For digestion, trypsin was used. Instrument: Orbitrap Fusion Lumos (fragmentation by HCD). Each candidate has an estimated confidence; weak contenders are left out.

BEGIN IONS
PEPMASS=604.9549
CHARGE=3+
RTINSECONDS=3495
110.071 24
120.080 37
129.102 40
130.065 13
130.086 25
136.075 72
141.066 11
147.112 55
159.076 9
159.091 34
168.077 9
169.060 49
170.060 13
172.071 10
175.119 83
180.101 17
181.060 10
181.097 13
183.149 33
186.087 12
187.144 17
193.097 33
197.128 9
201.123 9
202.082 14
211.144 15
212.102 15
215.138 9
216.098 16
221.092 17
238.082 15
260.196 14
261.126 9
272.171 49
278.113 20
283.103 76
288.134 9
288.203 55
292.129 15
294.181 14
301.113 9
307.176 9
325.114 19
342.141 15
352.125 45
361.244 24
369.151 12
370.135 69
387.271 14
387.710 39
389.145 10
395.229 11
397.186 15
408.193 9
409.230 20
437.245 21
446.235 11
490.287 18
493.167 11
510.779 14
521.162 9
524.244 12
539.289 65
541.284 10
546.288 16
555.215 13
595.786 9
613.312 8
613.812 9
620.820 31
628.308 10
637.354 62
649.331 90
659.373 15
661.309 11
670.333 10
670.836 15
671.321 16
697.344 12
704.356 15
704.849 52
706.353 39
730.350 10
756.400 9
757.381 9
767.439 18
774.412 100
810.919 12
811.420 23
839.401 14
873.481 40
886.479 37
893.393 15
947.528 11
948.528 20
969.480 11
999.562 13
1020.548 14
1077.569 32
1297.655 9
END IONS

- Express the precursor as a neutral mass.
  1811.843 Da, from (m/z − 1.00728) × 3.

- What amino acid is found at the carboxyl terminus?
  Lysine, K.

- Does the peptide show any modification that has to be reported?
  Modifications to report: none.

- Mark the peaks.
  147.112 = y1, 260.196 = y2, 361.244 = y3, 490.287 = y4, 637.354 = y5, 774.412 = y6, 387.710 = y6++, 873.481 = y7, 437.245 = y7++, 1020.548 = y8, 510.779 = y8++, 1077.569 = y9, 539.289 = y9++, 620.820 = y10++, 1297.655 = y11, 649.331 = y11++, 301.113 = b3, 129.102 = y1-H2O, 130.086 = y1-NH3, 756.400 = y6-H2O, 757.381 = y6-NH3, 704.356 = y12-H2O++, 704.849 = y12-NH3++, 169.060 = b2-H2O, 283.103 = b3-H2O, 370.135 = b4-H2O, 555.215 = b6-H2O, 159.076 = a2, 172.071 = internal-GN, 186.087 = internal-QG, 187.144 = internal-TL-CO, 193.097 = internal-GY-CO, 197.128 = internal-TL-H2O, 202.082 = internal-NS, 215.138 = internal-TL, 216.098 = internal-SQ, 221.092 = internal-GY, 278.113 = internal-GYG, 110.071 = imm H, 120.080 = imm F, 136.075 = imm Y

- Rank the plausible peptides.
  EGNSQGYGFVHFETLK [very strong]

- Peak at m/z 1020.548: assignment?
  m/z 1020.548 is identified as y8, representing the last 8 residues (FVHFETLK), charge 1+.

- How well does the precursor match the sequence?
  The calculated value is m/z 604.9566, and the resulting error is -2.8 ppm.

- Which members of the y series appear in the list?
  y1, y2, y3, y4, y5, y6, y7, y8, y9, y10 and y11.